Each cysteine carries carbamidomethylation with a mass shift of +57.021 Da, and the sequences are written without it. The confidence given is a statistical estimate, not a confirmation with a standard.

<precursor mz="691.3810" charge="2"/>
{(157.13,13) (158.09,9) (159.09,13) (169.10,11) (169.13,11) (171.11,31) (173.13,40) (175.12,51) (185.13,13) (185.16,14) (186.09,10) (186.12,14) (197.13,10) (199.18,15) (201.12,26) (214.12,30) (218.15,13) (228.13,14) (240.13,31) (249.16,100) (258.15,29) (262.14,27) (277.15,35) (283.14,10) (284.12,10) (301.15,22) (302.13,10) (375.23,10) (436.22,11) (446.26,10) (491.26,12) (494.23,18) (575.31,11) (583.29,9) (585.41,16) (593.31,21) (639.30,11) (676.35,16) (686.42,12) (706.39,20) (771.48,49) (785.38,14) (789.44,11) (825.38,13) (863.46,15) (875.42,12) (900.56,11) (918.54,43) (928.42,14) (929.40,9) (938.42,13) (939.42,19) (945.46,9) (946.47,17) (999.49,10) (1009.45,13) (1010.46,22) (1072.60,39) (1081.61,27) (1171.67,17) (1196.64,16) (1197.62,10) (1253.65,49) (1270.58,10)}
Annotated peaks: y(1)-NH3+ = 158.09 | b(2)-NH3+ = 169.10 | y(1)+ = 175.12 | b(2)+ = 186.12 | b(3)-H2O+ = 283.14 | b(3)-NH3+ = 284.12 | b(3)+ = 301.15 | y(5)+ = 585.41 | y(7)+ = 771.48 | y(8)+ = 918.54 | y(9)+ = 1081.61 | y(10)+ = 1196.64 | y(11)+ = 1253.65
Proposed peptides:
1) KGDYFGELALIR: 0.99
Modified residues: none | Calculated mass: 1380.7402 Da | Error: +5.3 ppm | Share of listed intensity explained: 26% | Backbone bonds with an ion: 7 of 11 | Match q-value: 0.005 | Termini: one end was not made by the enzyme | Order not shown by the fragments: G6-E7, L8-I11

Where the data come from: Enzyme: trypsin. Recorded on Q Exactive.